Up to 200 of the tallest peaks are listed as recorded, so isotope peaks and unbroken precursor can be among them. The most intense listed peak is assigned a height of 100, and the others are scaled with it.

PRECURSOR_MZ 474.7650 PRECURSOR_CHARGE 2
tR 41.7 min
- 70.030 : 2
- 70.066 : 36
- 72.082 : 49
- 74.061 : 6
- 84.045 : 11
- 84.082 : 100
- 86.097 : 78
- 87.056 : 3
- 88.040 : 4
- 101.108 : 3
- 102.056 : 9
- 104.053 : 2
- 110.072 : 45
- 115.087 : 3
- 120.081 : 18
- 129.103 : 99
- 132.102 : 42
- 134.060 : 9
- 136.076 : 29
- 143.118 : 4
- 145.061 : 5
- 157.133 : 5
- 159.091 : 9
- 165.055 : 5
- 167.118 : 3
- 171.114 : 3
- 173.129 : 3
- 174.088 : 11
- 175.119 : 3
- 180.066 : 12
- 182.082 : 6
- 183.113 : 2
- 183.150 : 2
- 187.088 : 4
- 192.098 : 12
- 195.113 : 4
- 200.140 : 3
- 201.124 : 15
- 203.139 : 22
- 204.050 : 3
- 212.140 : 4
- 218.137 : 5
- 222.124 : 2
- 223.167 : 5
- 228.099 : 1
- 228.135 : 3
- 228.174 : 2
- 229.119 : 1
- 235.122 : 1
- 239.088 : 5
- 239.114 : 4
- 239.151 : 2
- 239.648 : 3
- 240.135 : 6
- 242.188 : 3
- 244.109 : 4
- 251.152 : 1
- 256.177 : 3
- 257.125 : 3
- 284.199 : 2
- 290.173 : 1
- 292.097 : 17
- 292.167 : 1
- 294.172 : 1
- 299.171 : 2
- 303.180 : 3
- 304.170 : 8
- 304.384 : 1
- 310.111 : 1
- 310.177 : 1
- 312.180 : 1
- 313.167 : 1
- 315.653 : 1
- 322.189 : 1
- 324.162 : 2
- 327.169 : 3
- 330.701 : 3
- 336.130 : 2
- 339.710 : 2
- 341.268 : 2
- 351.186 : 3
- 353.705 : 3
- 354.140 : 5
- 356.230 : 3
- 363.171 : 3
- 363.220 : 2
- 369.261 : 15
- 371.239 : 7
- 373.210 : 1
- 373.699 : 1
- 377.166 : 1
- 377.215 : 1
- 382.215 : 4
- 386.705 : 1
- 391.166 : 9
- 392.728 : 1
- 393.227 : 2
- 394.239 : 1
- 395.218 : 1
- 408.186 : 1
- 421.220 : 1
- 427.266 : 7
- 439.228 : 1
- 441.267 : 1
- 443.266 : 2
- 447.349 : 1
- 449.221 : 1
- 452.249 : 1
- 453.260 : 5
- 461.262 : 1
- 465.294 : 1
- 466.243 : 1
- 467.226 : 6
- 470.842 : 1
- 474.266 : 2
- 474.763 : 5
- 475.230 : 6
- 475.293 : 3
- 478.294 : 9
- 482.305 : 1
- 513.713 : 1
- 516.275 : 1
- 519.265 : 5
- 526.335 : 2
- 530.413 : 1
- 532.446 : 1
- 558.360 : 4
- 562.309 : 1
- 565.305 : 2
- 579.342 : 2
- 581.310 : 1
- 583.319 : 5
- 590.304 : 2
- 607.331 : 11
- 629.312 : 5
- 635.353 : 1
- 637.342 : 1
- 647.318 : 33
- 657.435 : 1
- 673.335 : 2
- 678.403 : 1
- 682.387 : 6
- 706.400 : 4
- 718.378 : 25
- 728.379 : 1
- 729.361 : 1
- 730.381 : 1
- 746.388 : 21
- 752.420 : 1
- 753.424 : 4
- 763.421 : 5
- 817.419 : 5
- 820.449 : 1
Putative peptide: SGM(ox)VKQVAL (very strong, 99%)
Monoisotopic mass: 947.5110 Da
Precursor mass error: +4.7 ppm
Share of listed intensity explained: 43%
Species: Homo sapiens
Peak identities: 84.082 imm K-NH3, 86.097 imm L/I, 72.082 imm V, 132.102 y1+, 647.318 b6+, 203.139 y2+, 746.388 b7+, 292.097 b3+, 84.045 imm Q-NH3, 391.166 b4+, 427.266 int(KQVA), 682.387 b7-CH4SO+, 519.265 b5+, 629.312 b6-H2O+, 583.319 b6-CH4SO+, 145.061 b2+, 474.763 p++, 817.419 b8+, 753.424 b8-CH4SO+, 558.360 y5+, 101.108 imm K, 356.230 int(VKQ), 363.171 a4+, 327.169 b4-CH4SO+, 104.053 imm M, 324.162 b6++, 284.199 y3-H2O+, 299.171 int(QVA), 728.379 b7-H2O+, 315.653 b6-NH3++, 729.361 b7-NH3+, 228.099 b3-CH4SO+, 657.435 y6+, 373.699 b7++

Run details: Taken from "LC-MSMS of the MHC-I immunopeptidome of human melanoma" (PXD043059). Organism(s): Homo sapiens. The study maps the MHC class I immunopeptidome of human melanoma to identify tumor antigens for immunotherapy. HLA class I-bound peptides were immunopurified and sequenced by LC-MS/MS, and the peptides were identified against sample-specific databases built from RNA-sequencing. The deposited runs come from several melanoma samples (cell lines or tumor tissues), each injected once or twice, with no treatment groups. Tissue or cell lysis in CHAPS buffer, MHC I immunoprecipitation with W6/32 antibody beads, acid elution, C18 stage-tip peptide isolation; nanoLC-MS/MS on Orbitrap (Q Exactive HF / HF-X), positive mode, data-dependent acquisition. Conditions of this sample: extract: MHC class I immunoprecipitated peptides. The samples were not digested with a protease.